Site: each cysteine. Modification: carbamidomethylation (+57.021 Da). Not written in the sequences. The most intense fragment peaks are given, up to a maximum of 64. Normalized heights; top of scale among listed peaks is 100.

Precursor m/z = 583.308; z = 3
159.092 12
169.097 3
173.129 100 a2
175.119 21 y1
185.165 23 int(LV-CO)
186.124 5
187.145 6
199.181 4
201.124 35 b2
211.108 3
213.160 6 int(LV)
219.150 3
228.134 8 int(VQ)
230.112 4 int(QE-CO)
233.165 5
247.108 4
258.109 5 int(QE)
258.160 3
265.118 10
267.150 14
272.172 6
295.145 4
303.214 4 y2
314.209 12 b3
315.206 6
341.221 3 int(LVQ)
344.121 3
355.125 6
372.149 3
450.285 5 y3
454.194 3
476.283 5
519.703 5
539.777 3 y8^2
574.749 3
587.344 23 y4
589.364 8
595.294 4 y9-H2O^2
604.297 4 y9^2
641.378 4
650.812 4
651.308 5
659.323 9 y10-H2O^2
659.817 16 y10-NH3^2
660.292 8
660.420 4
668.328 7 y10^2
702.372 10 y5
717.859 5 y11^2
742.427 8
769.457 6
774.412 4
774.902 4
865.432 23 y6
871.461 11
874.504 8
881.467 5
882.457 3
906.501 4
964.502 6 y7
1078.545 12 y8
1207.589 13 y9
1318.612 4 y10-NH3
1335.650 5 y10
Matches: {"SILVQENVYDHFKR": "99%"}
Theoretical neutral mass: 1746.9053 Da; Intensity explained: 65%; Species: Bombyx mori

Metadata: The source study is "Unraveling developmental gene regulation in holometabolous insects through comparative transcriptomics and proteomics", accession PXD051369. Source species: Bombyx mori. Experimental condition: material: whole animal; time: egg, freshly laid (white); stage: egg. Protease: trypsin. Data were collected with HCD fragmentation on Orbitrap Exploris 480.